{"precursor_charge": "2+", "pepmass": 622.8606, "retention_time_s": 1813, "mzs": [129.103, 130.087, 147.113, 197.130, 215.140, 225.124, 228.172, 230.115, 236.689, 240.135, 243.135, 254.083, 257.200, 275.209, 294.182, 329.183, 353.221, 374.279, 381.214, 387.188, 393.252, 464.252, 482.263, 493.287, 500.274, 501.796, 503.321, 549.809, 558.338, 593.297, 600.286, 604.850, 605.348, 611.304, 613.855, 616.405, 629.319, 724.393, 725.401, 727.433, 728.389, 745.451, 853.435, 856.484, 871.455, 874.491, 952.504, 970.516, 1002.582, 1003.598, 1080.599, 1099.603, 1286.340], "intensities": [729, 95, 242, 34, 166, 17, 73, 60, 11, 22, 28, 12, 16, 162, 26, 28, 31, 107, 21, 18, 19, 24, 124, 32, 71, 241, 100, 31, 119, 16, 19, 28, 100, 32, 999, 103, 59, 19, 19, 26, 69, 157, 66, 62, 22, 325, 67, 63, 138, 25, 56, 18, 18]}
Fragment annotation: 147.113 y1, 275.209 y2, 374.279 y3, 503.321 y4, 616.405 y5, 745.451 y6, 874.491 y7, 1002.582 y8, 501.796 y8++, 558.338 y9++, 243.135 b2, 500.274 b4, 629.319 b5, 871.455 b7, 970.516 b8, 549.809 b9++, 129.103 y1-H2O, 130.087 y1-NH3, 257.200 y2-H2O, 727.433 y6-H2O, 856.484 y7-H2O, 493.287 y8-NH3++, 225.124 b2-H2O, 353.221 b3-H2O, 482.263 b4-H2O, 611.304 b5-H2O, 724.393 b6-H2O, 853.435 b7-H2O, 952.504 b8-H2O, 1080.599 b9-H2O, 215.140 a2, 613.855 precursor-H2O++, 228.172 internal VK, 387.188 internal KEE
Match: ELKEEIEVKK - confident
Molecular formula: C55H97N13O19; Monoisotopic mass: 1243.7024 Da; Error: +3.4 ppm; Share of listed intensity explained: 89%; Backbone bonds with an ion: 9 of 9; Protein's organism: Homo sapiens; Measured neutral mass: 1243.707 Da; Order not fixed by the main ion series: none

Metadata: The sample was sourced from Homo sapiens. Note that fragmentation was by HCD.